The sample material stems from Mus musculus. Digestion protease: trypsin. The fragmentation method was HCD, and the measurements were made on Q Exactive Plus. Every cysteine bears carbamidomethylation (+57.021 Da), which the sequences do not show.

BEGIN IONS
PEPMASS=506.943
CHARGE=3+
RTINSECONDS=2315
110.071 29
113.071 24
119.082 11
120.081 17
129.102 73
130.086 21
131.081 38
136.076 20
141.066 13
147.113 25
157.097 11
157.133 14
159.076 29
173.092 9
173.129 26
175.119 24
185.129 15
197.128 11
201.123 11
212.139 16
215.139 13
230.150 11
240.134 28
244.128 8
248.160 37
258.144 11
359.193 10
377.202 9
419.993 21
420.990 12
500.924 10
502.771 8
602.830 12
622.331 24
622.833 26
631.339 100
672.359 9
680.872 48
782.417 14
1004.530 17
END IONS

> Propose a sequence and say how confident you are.
* GTVGSILDRKDETK (prob. 99%)

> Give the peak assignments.
147.113: y1 | 248.160: y2 | 377.202: y3 | 1004.530: y8 | 502.771: y8²⁺ | 602.830: y10²⁺ | 631.339: y11²⁺ | 680.872: y12²⁺ | 159.076: b2 | 258.144: b3 | 129.102: y1-H2O | 130.086: y1-NH3 | 359.193: y3-H2O | 622.331: y11-H2O²⁺ | 672.359: y12-NH3²⁺ | 141.066: b2-H2O | 240.134: b3-H2O | 131.081: a2 | 230.150: a3 | 157.097: internal-VG | 173.129: internal-TV-CO | 201.123: internal-TV | 244.128: internal-KD | 622.833: y11-H2O²⁺ 13C

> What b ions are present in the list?
b2 and b3.

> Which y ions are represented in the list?
y1, y2, y3, y8, y10, y11 and y12.